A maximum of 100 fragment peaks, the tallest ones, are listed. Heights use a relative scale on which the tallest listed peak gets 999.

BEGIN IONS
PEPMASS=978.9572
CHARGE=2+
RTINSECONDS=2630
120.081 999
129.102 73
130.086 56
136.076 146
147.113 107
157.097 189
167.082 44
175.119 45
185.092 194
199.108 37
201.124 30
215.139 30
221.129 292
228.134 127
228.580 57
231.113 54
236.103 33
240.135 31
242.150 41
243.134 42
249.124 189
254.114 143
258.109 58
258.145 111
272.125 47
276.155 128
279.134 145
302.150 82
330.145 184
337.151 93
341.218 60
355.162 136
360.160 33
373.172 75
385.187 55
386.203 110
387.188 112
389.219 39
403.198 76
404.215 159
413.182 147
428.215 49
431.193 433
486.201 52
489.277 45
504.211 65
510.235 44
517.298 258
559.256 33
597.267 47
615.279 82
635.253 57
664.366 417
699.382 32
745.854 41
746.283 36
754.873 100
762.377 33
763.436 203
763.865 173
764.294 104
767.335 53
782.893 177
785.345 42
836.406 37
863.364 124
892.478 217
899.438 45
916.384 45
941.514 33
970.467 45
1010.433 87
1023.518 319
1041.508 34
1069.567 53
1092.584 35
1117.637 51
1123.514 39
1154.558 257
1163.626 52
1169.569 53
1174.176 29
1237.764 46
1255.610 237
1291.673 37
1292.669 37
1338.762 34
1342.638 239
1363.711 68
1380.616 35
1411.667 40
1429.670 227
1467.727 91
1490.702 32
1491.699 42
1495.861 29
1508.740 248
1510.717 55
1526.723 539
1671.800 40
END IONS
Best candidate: [-17.0265]-QAFTPSSTMMEVFLQEK
Estimated probability: 99%
Competing matches: none in contention
Theoretical neutral mass: 1955.9009 Da
Mass error: -0.5 ppm
Bond coverage: 14 of 16
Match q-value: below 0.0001
Protein match: Ubiquitin-associated protein 2-like (UBAP2L, Q14157)
Location: 422-438
Measured neutral mass: 1955.900 Da
Order taken from the database: Q1-F3
What each peak is:
m/z 120.081: immonium F
m/z 129.102: y(1)-H2O
m/z 130.086: y(1)-NH3
m/z 147.113: y(1)
m/z 157.097: int. PS-CO
m/z 167.082: int. PS-H2O
m/z 185.092: int. PS
m/z 199.108: int. TP
m/z 221.129: int. FT-CO
m/z 231.113: int. FT-H2O
m/z 242.150: int. LQ
m/z 249.124: int. FT
m/z 254.114: int. PSS-H2O
m/z 258.109: int. QE
m/z 258.145: y(2)-H2O
m/z 272.125: int. PSS
m/z 276.155: y(2)
m/z 302.150: a(3)
m/z 330.145: b(3)
m/z 360.160: int. MEV
m/z 373.172: int. TPSS
m/z 386.203: y(3)-H2O
m/z 387.188: y(3)-NH3
m/z 389.219: int. FLQ
m/z 403.198: a(4)
m/z 404.215: y(3)
m/z 413.182: b(4)-H2O
m/z 431.193: b(4)
m/z 504.211: int. PSSTM
m/z 510.235: b(5)-H2O
m/z 517.298: y(4)
m/z 597.267: b(6)-H2O
m/z 615.279: b(6)
m/z 635.253: int. PSSTMM
m/z 664.366: y(5)
m/z 763.436: y(6)
m/z 763.865: y(13)^2
m/z 785.345: b(8)-H2O
m/z 892.478: y(7)
m/z 916.384: b(9)-H2O
m/z 1023.518: y(8)
m/z 1154.558: y(9)
m/z 1255.610: y(10)
m/z 1342.638: y(11)
m/z 1411.667: y(12)-H2O
m/z 1429.670: y(12)
m/z 1526.723: y(13)

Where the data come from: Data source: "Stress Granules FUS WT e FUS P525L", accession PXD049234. Material from Homo sapiens was analysed. Digestion enzyme: trypsin. Spectra were recorded on Orbitrap Exploris 480 using HCD fragmentation.